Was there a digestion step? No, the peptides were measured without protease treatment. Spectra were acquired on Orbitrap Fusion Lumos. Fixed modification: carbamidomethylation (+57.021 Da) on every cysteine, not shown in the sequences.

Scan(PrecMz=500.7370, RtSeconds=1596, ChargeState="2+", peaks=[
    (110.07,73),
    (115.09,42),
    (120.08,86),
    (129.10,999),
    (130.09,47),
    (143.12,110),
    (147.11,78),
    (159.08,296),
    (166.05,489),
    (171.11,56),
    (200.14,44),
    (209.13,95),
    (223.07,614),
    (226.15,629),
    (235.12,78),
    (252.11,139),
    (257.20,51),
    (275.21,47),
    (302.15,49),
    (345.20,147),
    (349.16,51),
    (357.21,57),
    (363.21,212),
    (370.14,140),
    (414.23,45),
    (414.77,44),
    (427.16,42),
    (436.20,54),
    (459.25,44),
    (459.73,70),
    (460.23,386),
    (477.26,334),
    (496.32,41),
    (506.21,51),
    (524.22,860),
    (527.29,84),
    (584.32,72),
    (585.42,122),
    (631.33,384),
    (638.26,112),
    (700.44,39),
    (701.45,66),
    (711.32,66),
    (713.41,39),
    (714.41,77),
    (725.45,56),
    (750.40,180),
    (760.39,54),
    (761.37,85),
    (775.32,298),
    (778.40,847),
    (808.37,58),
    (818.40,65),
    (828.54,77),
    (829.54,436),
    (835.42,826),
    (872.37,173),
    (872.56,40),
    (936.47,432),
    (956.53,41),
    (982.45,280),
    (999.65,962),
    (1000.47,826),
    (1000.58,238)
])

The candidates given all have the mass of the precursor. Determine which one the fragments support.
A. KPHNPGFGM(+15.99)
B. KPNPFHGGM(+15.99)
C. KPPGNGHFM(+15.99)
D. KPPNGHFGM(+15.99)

A.

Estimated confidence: high
Annotated peaks: 110.07 = imm H; 120.08 = imm F; 159.08 = y2-CH4SO; 166.05 = y1; 209.13 = b2-NH3; 223.07 = y2; 226.15 = b2; 235.12 = internal PH; 252.11 = internal HN; 302.15 = internal PGF; 345.20 = b3-H2O; 349.16 = internal PHN; 363.21 = b3; 370.14 = y3; 427.16 = y4; 459.25 = b4-H2O; 460.23 = b4-NH3; 477.26 = b4; 524.22 = y5; 631.33 = b6; 638.26 = y6; 711.32 = y7-CH4SO; 750.40 = a7; 760.39 = b7-H2O; 761.37 = b7-NH3; 775.32 = y7; 778.40 = b7; 808.37 = y8-CH4SO; 818.40 = b8-NH3; 835.42 = b8; 872.37 = y8; 1000.47 = prec